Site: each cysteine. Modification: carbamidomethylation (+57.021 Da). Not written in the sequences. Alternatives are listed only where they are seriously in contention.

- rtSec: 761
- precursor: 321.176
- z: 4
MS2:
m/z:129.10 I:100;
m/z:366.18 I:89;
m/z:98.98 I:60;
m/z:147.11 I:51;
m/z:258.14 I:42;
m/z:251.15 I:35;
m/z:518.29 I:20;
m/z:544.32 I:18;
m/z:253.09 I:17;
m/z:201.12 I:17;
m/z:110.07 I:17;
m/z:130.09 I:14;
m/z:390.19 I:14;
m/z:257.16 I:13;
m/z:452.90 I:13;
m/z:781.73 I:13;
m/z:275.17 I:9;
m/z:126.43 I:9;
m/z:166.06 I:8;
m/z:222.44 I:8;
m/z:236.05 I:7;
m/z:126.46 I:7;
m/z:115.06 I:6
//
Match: LHDLGDLKDQK 99%
Formula: C55H92N16O19 | Theoretical neutral mass: 1280.6725 Da | Matched intensity: 72% | Backbone bonds with an ion: 6 of 10 | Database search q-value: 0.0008 | Source protein: Uncharacterized protein (SMACR_06903, A0A8S8ZXC5) | Location: 596-606 | Measured neutral mass: 1280.675 Da
Labelled peaks:
110.07	H immonium
129.10	y1-H2O
130.09	y1-NH3
147.11	y1
251.15	b2
253.09	internal HD
257.16	y2-H2O
258.14	y2-NH3
275.17	y2
366.18	b3
390.19	y3
518.29	y4

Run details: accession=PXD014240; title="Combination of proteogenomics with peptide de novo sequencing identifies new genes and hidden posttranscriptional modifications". Source species: Sordaria macrospora. Experimental condition: strain: R19027 (wild type); genotype: wild type; genome: PRJNA391581; material: mycelium; time: 7 days; medium: BMM liquid medium; method: trypsin digestion, pH 8. The enzyme used for digestion was trypsin.